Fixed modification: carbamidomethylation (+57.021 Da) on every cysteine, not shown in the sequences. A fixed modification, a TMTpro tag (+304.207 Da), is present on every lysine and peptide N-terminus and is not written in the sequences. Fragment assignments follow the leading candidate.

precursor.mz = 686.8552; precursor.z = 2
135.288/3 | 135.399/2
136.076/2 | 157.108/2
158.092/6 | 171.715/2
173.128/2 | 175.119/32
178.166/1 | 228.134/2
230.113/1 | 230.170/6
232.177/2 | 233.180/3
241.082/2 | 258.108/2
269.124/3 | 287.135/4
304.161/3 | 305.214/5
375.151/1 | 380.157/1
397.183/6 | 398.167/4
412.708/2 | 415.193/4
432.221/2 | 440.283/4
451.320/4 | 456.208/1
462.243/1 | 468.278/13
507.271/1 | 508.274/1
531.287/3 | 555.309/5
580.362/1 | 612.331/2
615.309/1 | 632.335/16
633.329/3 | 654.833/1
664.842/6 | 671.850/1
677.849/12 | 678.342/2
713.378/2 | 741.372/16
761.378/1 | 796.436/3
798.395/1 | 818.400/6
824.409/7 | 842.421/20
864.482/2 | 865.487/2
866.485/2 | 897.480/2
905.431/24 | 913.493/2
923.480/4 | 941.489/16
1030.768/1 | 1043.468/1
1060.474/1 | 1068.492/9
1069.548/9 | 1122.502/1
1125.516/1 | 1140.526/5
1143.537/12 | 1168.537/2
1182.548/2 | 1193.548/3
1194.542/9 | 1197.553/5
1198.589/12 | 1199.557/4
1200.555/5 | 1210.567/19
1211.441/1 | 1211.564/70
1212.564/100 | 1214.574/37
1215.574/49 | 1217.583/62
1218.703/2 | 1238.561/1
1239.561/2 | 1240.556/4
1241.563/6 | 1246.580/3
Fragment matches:
- Imm-Y, 136.076
- y1-H2O, 157.108
- y1-NH3, 158.092
- y1, 175.119
- y2-NH3, 287.135
- y2, 304.161
- tag ion, 305.214
- internal-SGET, 375.151
- y3-NH3, 415.193
- y3, 432.221
- a1, 440.283
- b1, 468.278
- y4, 531.287
- b2, 555.309
- b3, 612.331
- y5-NH3, 615.309
- y5, 632.335
- prec-H2O++, 677.849
- prec-NH3++, 678.342
- a4, 713.378
- b4, 741.372
- y6, 761.378
- y7, 818.400
- b5-H2O, 824.409
- b5, 842.421
- y8, 905.431
- a6, 913.493
- b6-H2O, 923.480
- b6, 941.489
- b7, 1069.548
- b8, 1198.589
Peptide call: YSGETVQER - confident, 99%
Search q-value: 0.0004
Organism: Mus musculus

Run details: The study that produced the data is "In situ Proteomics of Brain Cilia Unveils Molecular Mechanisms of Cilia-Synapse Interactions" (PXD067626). Sample organism: Mus musculus. Sample details: extract: streptavidin-enriched biotinylated proteins; fraction: fraction 1. Enzyme used for proteolysis: trypsin. Dissociation method: HCD.